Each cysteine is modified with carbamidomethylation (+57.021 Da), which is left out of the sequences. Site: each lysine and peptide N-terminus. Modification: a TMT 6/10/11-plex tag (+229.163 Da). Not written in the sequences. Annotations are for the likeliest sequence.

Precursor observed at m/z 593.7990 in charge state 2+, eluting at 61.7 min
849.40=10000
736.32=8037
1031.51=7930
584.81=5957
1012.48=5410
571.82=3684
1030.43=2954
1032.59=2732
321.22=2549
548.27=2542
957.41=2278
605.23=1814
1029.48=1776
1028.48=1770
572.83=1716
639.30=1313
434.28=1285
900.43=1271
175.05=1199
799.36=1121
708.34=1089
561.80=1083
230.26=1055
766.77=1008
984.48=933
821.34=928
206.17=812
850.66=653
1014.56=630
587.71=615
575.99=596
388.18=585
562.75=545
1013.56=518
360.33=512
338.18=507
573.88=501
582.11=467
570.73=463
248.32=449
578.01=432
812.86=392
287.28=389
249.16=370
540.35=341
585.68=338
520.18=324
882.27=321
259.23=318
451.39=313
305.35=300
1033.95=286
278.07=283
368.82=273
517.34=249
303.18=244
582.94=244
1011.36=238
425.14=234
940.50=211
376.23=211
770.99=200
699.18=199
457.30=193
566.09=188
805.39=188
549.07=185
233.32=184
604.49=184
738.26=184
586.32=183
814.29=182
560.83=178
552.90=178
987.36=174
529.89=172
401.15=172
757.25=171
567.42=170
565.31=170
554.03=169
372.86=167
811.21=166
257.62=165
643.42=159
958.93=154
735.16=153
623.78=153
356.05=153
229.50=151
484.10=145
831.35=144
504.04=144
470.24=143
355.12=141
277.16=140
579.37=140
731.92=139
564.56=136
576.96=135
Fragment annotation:
- 175.05: y1
- 259.23: a1
- 287.28: b1
- 321.22: y2-NH3
- 338.18: y2
- 360.33: a2
- 388.18: b2
- 434.28: y3-NH3
- 451.39: y3
- 520.18: a3
- 548.27: b3
- 549.07: b3 isotope
- 584.81: precursor-H2O(2+)
- 605.23: b4
- 639.30: y5
- 708.34: a5
- 736.32: b5
- 799.36: y6
- 849.40: b6
- 900.43: y7
- 984.48: a7
- 1012.48: b7
- 1013.56: b7 isotope
Top hit: GTCGMLYR
Confidence in the match: 99%
Molecular formula: C47[13C]4H84N13[15N]O14S2 | Monoisotopic mass: 1185.5837 Da | Precursor mass error: -0.2 ppm | Bond coverage: 7 of 7 | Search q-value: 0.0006 | Taxon: Paratrimastix pyriformis | Order taken from the database: none

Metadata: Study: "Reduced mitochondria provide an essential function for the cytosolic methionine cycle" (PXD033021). Source organism: Paratrimastix pyriformis. Sample conditions: material: cells; tmt channels: differential centrifugation subcellular fractions (LOPIT). The enzyme used for digestion was trypsin. Instrument: Orbitrap Fusion; fragmentation: CID. MS2 resolution: low (0.5 m/z tolerance).